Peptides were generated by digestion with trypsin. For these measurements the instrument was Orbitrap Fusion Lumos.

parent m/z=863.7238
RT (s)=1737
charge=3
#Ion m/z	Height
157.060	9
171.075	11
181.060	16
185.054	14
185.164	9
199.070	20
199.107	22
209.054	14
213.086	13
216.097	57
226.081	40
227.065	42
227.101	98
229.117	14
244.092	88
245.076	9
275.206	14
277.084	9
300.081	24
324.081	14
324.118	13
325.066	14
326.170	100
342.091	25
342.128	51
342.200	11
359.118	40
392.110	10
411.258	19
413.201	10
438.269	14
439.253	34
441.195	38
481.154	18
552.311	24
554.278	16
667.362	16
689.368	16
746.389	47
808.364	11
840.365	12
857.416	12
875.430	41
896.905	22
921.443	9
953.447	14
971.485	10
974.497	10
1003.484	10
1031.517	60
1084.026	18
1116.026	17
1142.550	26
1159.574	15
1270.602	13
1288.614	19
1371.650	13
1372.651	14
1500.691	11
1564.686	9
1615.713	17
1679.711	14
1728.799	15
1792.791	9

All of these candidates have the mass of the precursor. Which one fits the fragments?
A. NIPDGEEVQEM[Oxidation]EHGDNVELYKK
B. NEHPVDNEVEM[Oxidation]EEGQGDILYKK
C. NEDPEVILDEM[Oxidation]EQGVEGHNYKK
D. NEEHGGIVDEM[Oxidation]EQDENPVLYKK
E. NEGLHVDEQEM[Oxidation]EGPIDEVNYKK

Candidate C.

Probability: 99%
Interpreted peaks: internal PE-CO (199.11), internal DP (213.09), a2 (216.10), b2-H2O (226.08), b2-NH3 (227.07), internal PE (227.10), internal EV (229.12), b2 (244.09), internal ED (245.08), y2 (275.21), internal EM[Oxidation] (277.08), internal EDP-H2O (324.12), internal PEV (326.17), b3-NH3 (342.09), internal EDP (342.13), internal EVI (342.20), b3 (359.12), internal DEM[Oxidation] (392.11), y3 (438.27), internal PEVI (439.25), internal DPEV (441.20), y4 (552.31), internal PEVILD (667.36), y5 (689.37), y6 (746.39), y14-CH4SO^2 (808.36), y14^2 (840.37), y7-H2O (857.42), y7 (875.43), y15^2 (896.91), y16-CH4SO^2 (921.44), y16^2 (953.45), y8 (974.50), y9 (1031.52), y19-CH4SO^2 (1084.03), y19^2 (1116.03), y10-NH3 (1142.55), y10 (1159.57), y11-H2O (1270.60), y11 (1288.61), y12-CH4SO (1371.65), y12-CH4SO+i (1372.65), y13-CH4SO (1500.69), y13 (1564.69), y14-CH4SO (1615.71), y14 (1679.71), y15-CH4SO (1728.80), y15 (1792.79)